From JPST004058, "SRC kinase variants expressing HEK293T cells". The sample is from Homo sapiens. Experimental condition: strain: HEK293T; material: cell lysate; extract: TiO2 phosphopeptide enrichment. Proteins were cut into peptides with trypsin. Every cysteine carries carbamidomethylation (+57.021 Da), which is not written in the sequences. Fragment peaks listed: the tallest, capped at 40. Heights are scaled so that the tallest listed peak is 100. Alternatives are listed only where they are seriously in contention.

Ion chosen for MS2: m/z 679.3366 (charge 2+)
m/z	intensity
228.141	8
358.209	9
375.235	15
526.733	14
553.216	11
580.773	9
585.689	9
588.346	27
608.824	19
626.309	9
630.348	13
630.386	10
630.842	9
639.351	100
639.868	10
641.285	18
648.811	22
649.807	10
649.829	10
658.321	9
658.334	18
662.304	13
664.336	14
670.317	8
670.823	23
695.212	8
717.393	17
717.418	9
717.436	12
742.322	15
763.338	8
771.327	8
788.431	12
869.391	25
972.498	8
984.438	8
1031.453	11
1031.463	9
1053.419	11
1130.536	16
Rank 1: ARVY[+79.9663]AEVNSLR
How sure: firm, 99%
Lower-ranked matches: n/a
Monoisotopic mass: 1356.6551 Da
Error: +2.6 ppm
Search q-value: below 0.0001
Residues whose order the peaks leave open: A1-R2, S9-R11
Marked peaks: {"358.21": "y3-NH3", "375.24": "y3", "526.73": "b9-H2O++", "553.22": "b4-NH3", "588.35": "y5", "630.35": "p-H3PO4++", "641.29": "b5", "670.32": "p-H2O++", "670.82": "p-NH3++", "717.39": "y6", "788.43": "y7", "869.39": "b7", "1031.45": "y8", "1130.54": "y9"}